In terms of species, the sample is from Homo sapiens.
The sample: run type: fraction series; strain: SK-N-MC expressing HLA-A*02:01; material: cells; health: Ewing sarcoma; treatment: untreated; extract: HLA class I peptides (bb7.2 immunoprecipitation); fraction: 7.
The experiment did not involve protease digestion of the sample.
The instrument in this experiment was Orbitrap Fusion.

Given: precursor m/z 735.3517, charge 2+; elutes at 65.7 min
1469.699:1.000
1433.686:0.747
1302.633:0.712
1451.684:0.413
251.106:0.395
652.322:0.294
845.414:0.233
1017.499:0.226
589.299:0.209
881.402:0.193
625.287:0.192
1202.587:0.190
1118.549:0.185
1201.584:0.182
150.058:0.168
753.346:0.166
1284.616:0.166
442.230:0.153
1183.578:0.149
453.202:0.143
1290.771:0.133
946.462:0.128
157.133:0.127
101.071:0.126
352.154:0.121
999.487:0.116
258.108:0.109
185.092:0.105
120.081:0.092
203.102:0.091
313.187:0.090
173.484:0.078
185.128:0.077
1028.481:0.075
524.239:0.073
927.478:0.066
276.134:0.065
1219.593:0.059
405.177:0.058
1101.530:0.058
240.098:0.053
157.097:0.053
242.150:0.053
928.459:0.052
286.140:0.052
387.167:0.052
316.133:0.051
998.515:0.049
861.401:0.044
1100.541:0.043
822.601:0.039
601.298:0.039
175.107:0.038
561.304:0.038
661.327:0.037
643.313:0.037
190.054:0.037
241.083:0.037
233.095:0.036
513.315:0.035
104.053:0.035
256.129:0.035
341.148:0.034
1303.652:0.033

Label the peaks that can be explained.
y1 +M	150.06
y2 +T	251.11
y3 +T	352.15
y4 +T	453.20
y5 +A	524.24
y6 +T	625.29
y7 +Q	753.35
y8 +Q	881.40
y9 +F	1028.48
b2 +AL	185.13
b3 +Q	313.19
b4 +E	442.23
b5 +F	589.30
b7 +QQ	845.41
b8 +T	946.46
b9 +A	1017.50
b10 +T	1118.55
b11 +T	1219.59
y2-H2O	233.10
b8-H2O	928.46
b9-H2O	999.49
b10-H2O	1100.54
b10-NH3	1101.53
b11-H2O	1201.58
b12-H2O	1302.63
a2	157.13
a5	561.30
precursor	1469.70
TT-CO internal	175.11
TT-H2O internal	185.09
TT internal	203.10
QE-H2O internal	240.10
LQ internal	242.15
QE internal	258.11
FQ internal	276.13
QEF-H2O internal	387.17
QEF internal	405.18
Q immonium	101.07
M immonium	104.05
F immonium	120.08
b11-H2O M+1	1202.59

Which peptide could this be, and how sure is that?
* ALQEFQQTATTTM (confidence 99%)

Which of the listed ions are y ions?
y1, y2, y3, y4, y5, y6, y7, y8 and y9.

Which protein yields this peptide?
Transcriptional regulator QRICH1 (QRICH1, Q2TAL8), residues 41 to 53.

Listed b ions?
b2, b3, b4, b5, b7, b8, b9, b10 and b11.

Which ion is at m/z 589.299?
The ion observed at m/z 589.299 is b5. It represents the first 5 residues (ALQEF), charge 1+.